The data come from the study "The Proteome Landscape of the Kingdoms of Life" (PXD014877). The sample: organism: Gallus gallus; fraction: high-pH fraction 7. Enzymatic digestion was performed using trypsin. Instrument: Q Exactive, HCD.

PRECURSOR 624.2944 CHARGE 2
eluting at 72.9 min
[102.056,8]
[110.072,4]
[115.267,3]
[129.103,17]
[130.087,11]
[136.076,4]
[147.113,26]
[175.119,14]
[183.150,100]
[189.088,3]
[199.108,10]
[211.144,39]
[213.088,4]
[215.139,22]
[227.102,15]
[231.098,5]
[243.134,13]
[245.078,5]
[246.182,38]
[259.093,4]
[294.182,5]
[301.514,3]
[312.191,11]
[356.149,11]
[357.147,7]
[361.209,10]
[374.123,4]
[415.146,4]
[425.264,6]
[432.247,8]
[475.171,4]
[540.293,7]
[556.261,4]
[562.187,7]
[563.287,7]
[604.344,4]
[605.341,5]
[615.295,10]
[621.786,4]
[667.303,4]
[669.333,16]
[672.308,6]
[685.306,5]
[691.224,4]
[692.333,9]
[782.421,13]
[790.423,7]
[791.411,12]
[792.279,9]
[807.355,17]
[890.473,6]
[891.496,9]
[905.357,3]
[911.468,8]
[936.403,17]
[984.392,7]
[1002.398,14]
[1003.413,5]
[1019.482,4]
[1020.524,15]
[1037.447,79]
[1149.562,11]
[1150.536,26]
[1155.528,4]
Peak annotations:
a2	183.150
y9	1037.447
b2	211.144
y2	246.182
y10	1150.536
y1	147.113
int(LT)	215.139
y1-H2O	129.103
y8	936.403
y7	807.355
b9	1002.398
y1-NH3	130.087
b3	312.191
parent-H2O++	615.295
y3	361.209
y6	692.333
Imm-E	102.056
y4	432.247
y5	563.287
b9-H2O	984.392
b6	685.306
int(ED)	245.078
b3-H2O	294.182
int(TE)	231.098
b5	556.261
int(EDE)	374.123
int(TEDE)	475.171
int(TE-H2O)	213.088
b6-H2O	667.303
Call: PLTEDEMADVK, firm
Modifications: none
Formula: C52H86N12O21S
Share of listed intensity explained: 67%
Backbone bonds with an ion: 10 of 10
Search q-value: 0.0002